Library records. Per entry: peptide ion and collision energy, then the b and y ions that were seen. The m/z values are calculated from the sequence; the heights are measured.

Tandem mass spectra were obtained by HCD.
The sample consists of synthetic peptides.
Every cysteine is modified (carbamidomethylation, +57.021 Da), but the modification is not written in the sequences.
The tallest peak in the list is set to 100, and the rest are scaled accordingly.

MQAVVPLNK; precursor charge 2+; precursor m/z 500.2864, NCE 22
mz 147.1128 abund 4 "y1"
mz 260.1064 abund 61 "b2"
mz 261.1557 abund 3 "y2"
mz 331.1435 abund 21 "b3"
mz 430.2119 abund 12 "b4"
mz 434.7662 abund 8 "y8^2"
mz 471.2926 abund 33 "y4"
mz 529.2803 abund 6 "b5"
mz 570.3610 abund 22 "y5"
mz 669.4294 abund 21 "y6"
mz 740.4665 abund 100 "y7"
mz 868.5251 abund 7 "y8"

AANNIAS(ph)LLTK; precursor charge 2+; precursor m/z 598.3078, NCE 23
mz 143.0815 abund 16 "b2"
mz 147.1128 abund 30 "y1"
mz 248.1605 abund 42 "y2"
mz 257.1244 abund 17 "b3"
mz 361.2445 abund 17 "y3"
mz 371.1674 abund 29 "b4"
mz 484.2514 abund 42 "b5"
mz 527.2706 abund 48 "y9^2"
mz 641.3270 abund 32 "y5"
mz 712.3641 abund 100 "y6"
mz 825.4481 abund 32 "y7"
mz 939.4911 abund 19 "y8"
mz 1053.5341 abund 13 "y9"

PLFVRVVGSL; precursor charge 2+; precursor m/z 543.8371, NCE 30
mz 132.1019 abund 11 "y1"
mz 211.1441 abund 42 "b2"
mz 219.1339 abund 9 "y2"
mz 276.1554 abund 4 "y3"
mz 307.1947 abund 2 "b5^2"
mz 356.7289 abund 6 "b6^2"
mz 358.2125 abund 9 "b3"
mz 375.2238 abund 1 "y4"
mz 406.2631 abund 8 "b7^2"
mz 434.7738 abund 3 "b8^2"
mz 457.2809 abund 2 "b4"
mz 478.2898 abund 5 "b9^2"
mz 613.3820 abund 4 "b5"
mz 630.3933 abund 8 "y6"
mz 712.4504 abund 6 "b6"
mz 729.4617 abund 19 "y7"
mz 811.5189 abund 11 "b7"
mz 868.5403 abund 9 "b8"
mz 876.5302 abund 100 "y8"
mz 955.5724 abund 6 "b9"
mz 989.6143 abund 31 "y9"

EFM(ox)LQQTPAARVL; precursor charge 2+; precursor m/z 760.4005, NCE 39
mz 132.1019 abund 3 "y1"
mz 231.1703 abund 3 "y2"
mz 277.1183 abund 14 "b2"
mz 313.7029 abund 4 "y6^2"
mz 387.2714 abund 12 "y3"
mz 424.1537 abund 33 "b3"
mz 458.3085 abund 12 "y4"
mz 529.3456 abund 7 "y5"
mz 537.2377 abund 3 "b4"
mz 626.3984 abund 100 "y6"
mz 727.4461 abund 34 "y7"
mz 855.5047 abund 50 "y8"
mz 983.5632 abund 39 "y9"
mz 1096.6473 abund 26 "y10"

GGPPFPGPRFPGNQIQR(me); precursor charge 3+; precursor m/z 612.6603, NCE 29
mz 189.1346 abund 4 "y1"
mz 212.1030 abund 8 "b3"
mz 309.1557 abund 4 "b4"
mz 413.7301 abund 2 "y7^2"
mz 456.2242 abund 11 "b5"
mz 613.8412 abund 2 "y10^2"
mz 642.3520 abund 5 "y11^2"
mz 690.8784 abund 93 "y12^2"
mz 764.4126 abund 18 "y13^2"
mz 812.9390 abund 100 "y14^2"
mz 826.4530 abund 2 "y7"
mz 861.4653 abund 4 "y15^2"

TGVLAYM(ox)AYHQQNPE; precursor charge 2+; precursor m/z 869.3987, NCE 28
mz 148.0604 abund 1 "y1"
mz 159.0764 abund 4 "b2"
mz 245.1132 abund 100 "y2"
mz 258.1448 abund 33 "b3"
mz 359.1561 abund 10 "y3"
mz 371.2289 abund 8 "b4"
mz 442.2660 abund 9 "b5"
mz 487.2147 abund 1 "y4"
mz 605.3293 abund 3 "b6"
mz 615.2733 abund 1 "y5"
mz 690.3243 abund 2 "b12^2"
mz 747.3457 abund 4 "b13^2"
mz 752.3322 abund 7 "y6"
mz 823.4019 abund 2 "b8"
mz 915.3955 abund 3 "y7"
mz 986.4326 abund 5 "y8"
mz 1133.4680 abund 5 "y9"
mz 1251.5826 abund 3 "b11"
mz 1296.5314 abund 8 "y10"
mz 1367.5685 abund 7 "y11"
mz 1379.6412 abund 6 "b12"
mz 1480.6526 abund 2 "y12"
mz 1493.6842 abund 18 "b13"

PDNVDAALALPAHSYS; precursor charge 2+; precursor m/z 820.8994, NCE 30
mz 213.0870 abund 21 "b2"
mz 269.1132 abund 7 "y2"
mz 327.1299 abund 75 "b3"
mz 426.1983 abund 32 "b4"
mz 493.2041 abund 26 "y4"
mz 541.2253 abund 32 "b5"
mz 564.2413 abund 4 "y5"
mz 612.2624 abund 12 "b6"
mz 661.2940 abund 100 "y6"
mz 683.2995 abund 18 "b7"
mz 686.8464 abund 7 "b14^2"
mz 768.3781 abund 6 "b15^2"
mz 774.3781 abund 27 "y7"
mz 796.3835 abund 10 "b8"
mz 845.4152 abund 19 "y8"
mz 867.4207 abund 12 "b9"
mz 958.4993 abund 17 "y9"
mz 980.5048 abund 7 "b10"
mz 1029.5364 abund 15 "y10"
mz 1100.5735 abund 11 "y11"
mz 1215.6005 abund 22 "y12"
mz 1314.6688 abund 3 "y13"
mz 1428.7118 abund 3 "y14"
mz 1543.7388 abund 2 "y15"

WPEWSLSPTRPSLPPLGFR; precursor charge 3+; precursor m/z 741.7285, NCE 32
mz 175.1190 abund 11 "y1"
mz 284.1393 abund 10 "b2"
mz 295.1765 abund 1 "y5^2"
mz 343.7029 abund 10 "y6^2"
mz 379.2088 abund 2 "y3"
mz 413.1819 abund 30 "b3"
mz 492.2929 abund 1 "y4"
mz 570.3378 abund 2 "y10^2"
mz 589.3456 abund 7 "y5"
mz 599.2612 abund 2 "b4"
mz 620.8617 abund 2 "y11^2"
mz 669.3881 abund 49 "y12^2"
mz 686.3984 abund 16 "y6"
mz 712.9041 abund 68 "y13^2"
mz 769.4461 abund 49 "y14^2"
mz 799.4825 abund 1 "y7"
mz 812.9621 abund 100 "y15^2"
mz 906.0018 abund 98 "y16^2"
mz 970.5231 abund 60 "y17^2"
mz 983.5673 abund 16 "y9"
mz 1019.0494 abund 79 "y18^2"

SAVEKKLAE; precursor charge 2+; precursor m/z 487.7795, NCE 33
mz 148.0604 abund 52 "y1"
mz 159.0764 abund 86 "b2"
mz 219.0975 abund 49 "y2"
mz 258.1448 abund 38 "b3"
mz 359.2107 abund 10 "y6^2"
mz 387.1874 abund 14 "b4"
mz 408.7449 abund 100 "y7^2"
mz 444.2635 abund 49 "y8^2"
mz 460.2766 abund 36 "y4"
mz 588.3715 abund 87 "y5"
mz 717.4141 abund 98 "y6"
mz 756.4614 abund 21 "b7"
mz 816.4825 abund 62 "y7"

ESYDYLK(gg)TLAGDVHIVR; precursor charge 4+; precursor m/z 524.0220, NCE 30
mz 175.1190 abund 7 "y1"
mz 217.0819 abund 4 "b2"
mz 262.6688 abund 20 "y4^2"
mz 274.1874 abund 11 "y2"
mz 312.2030 abund 30 "y5^2"
mz 369.7165 abund 4 "y6^2"
mz 387.2714 abund 21 "y3"
mz 398.2272 abund 34 "y7^2"
mz 433.7458 abund 100 "y8^2"
mz 441.5895 abund 25 "y11^3"
mz 479.2842 abund 8 "y12^3"
mz 490.2878 abund 28 "y9^2"
mz 495.1722 abund 4 "b4"
mz 524.3303 abund 31 "y4"
mz 533.6386 abund 7 "y13^3"
mz 540.8116 abund 28 "y10^2"
mz 623.3987 abund 11 "y5"
mz 626.3354 abund 4 "y15^3"
mz 658.2355 abund 4 "b5"
mz 661.8806 abund 10 "y11^2"
mz 738.4257 abund 7 "y6"
mz 771.3196 abund 3 "b6"
mz 795.4471 abund 25 "y7"
mz 866.4843 abund 38 "y8"